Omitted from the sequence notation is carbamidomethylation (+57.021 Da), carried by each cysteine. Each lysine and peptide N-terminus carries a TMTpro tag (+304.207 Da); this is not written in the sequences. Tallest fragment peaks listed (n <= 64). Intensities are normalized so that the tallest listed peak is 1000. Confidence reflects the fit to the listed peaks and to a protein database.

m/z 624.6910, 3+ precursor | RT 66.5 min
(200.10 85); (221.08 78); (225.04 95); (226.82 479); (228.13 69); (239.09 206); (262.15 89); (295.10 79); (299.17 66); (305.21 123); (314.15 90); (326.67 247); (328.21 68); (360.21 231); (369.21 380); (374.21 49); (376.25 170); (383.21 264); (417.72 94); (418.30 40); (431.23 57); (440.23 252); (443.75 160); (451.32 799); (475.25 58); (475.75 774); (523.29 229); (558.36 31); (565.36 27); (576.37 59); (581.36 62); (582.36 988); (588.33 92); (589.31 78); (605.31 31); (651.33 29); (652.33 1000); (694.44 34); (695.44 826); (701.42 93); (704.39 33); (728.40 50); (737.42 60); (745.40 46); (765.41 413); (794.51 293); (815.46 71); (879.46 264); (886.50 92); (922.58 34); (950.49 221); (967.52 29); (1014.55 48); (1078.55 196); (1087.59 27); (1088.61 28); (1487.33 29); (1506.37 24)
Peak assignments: b3 = 652.33; y2 = 582.36; y3 = 695.44; y1 = 451.32; b4 = 765.41; y4 = 794.51; b5 = 879.46; b2 = 523.29; b6 = 950.49; b7 = 1078.55; b1 = 376.25; whole tag = 305.21; b4-CH4SO = 701.42; b6-CH4SO = 886.50; b3-CH4SO = 588.33; internal-NAQ = 314.15; internal-AQ = 200.10; b5-CH4SO = 815.46; internal-IN = 228.13; internal-INA = 299.17; a4 = 737.42; b7-CH4SO = 1014.55
Possible sequences:
#1 AM[Oxidation]EINAQVIMK | 0.99
Formula: C69[13C]14H144N16[15N]4O23S2; Monoisotopic mass: 1871.0506 Da; Backbone bonds with an ion: 10 of 10; From protein: Uridylate kinase (pyrH, Q6MGY5); Position in protein: 150-160; Organism: Bdellovibrio bacteriovorus; Measured neutral mass: 1871.051 Da; Order taken from the database: none

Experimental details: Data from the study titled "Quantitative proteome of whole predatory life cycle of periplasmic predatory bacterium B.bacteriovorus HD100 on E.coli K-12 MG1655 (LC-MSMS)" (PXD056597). The sample was taken from Bdellovibrio bacteriovorus HD100. Conditions of this sample: strain: HD100 and K-12 MG1655; material: cell pellet; genotype: wild type; medium: Ca/HEPES buffer. Proteins were cut into peptides with trypsin. MS used: Orbitrap Fusion Lumos.